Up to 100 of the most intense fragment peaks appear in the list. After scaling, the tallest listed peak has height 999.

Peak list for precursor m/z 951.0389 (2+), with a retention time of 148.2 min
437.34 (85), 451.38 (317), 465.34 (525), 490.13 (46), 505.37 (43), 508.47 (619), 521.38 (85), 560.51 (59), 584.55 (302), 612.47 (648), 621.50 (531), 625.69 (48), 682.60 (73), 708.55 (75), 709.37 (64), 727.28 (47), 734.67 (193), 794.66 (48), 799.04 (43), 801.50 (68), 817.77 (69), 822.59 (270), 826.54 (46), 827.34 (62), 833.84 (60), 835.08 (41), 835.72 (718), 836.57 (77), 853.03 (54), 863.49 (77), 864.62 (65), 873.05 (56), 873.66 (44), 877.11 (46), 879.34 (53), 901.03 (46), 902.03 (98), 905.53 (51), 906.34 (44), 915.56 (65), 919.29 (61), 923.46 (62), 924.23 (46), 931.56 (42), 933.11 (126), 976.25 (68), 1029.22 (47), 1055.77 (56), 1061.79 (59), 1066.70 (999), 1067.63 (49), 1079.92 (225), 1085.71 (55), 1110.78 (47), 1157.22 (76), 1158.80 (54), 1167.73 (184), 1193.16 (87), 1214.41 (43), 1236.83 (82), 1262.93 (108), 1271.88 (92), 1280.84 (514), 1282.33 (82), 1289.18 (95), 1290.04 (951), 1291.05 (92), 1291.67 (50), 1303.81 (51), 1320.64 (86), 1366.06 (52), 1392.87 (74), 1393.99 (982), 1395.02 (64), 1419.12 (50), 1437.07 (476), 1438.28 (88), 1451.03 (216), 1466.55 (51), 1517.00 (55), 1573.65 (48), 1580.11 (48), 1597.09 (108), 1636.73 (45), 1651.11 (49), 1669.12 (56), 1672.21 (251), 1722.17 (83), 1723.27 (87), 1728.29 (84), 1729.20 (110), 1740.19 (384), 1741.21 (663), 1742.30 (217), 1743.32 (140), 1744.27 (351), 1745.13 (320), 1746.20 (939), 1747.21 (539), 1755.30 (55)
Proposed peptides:
- [TMTpro]-C[Carbamidomethyl]FPLEDTLLGK[TMTpro] [99%]
Modified residues: a TMTpro tag on the N-terminus, carbamidomethylation on C1 and a TMTpro tag on K11; Elemental formula: C74[13C]14H143N15[15N]4O24S; Calculated mass: 1900.0625 Da; Explained intensity: 55%; Protein match: Wings apart-like protein homolog (WAPL, Q7Z5K2); Residues: 133-143; Precursor neutral mass: 1900.063 Da; Residues the ladder does not order: P3-L4, E5-D6
Labelled peaks: 437.34 [a1]; 451.38 [y1]; 465.34 [b1]; 508.47 [y2]; 584.55 [a2]; 612.47 [b2]; 621.50 [y3]; 734.67 [y4]; 794.66 [a4]; 817.77 [y5-H2O]; 822.59 [b4]; 835.72 [y5]; 836.57 [y5 M+1]; 1061.79 [y7-H2O]; 1066.70 [b6]; 1067.63 [b6 M+1]; 1079.92 [y7]; 1167.73 [b7]; 1262.93 [b8-H2O]; 1271.88 [y9-H2O]; 1280.84 [b8]; 1290.04 [y9]; 1291.05 [y9 M+1]; 1393.99 [b9]; 1395.02 [b9 M+1]; 1437.07 [y10]; 1451.03 [b10]

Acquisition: Sample: Homo sapiens. The sample: strain: HEK293T; material: cell lysate, soluble fraction after heating; treatment: thermal gradient 42-62 °C (PISA). enzyme=trypsin. Fragment spectra were generated by CID and measured on Orbitrap Eclipse. Low-resolution MS/MS; allow 0.5 m/z on fragment masses.